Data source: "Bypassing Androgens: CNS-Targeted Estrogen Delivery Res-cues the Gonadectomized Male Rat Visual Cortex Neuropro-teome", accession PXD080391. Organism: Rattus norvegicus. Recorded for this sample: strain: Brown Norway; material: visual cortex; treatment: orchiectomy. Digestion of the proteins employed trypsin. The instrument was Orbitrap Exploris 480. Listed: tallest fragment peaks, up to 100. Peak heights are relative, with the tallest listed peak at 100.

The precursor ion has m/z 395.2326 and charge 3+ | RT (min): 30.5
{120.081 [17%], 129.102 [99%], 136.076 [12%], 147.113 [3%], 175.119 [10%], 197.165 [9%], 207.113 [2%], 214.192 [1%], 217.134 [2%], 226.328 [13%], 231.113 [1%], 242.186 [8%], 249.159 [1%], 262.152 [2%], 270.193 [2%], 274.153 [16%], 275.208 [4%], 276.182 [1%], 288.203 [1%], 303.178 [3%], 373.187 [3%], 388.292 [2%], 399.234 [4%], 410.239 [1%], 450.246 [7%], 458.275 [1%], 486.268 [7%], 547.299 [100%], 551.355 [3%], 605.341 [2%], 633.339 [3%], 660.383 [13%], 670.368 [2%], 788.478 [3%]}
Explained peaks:
- 147.113: y1
- 275.208: y2
- 388.292: y3
- 551.355: y4
- 276.182: y4 2+
- 270.193: b2
- 399.234: b3
- 486.268: b4
- 633.339: b5
- 129.102: y1-H2O
- 458.275: a4
- 605.341: a5
- 120.081: Imm-F
- 136.076: Imm-Y
What it could be:
* RLESFYIKK	99%
Monoisotopic mass: 1182.6761 Da; Precursor error: -0.1 ppm; Intensity explained: 45%; Backbone bonds with an ion: 7 of 8; Stretches of unproven order: R1-L2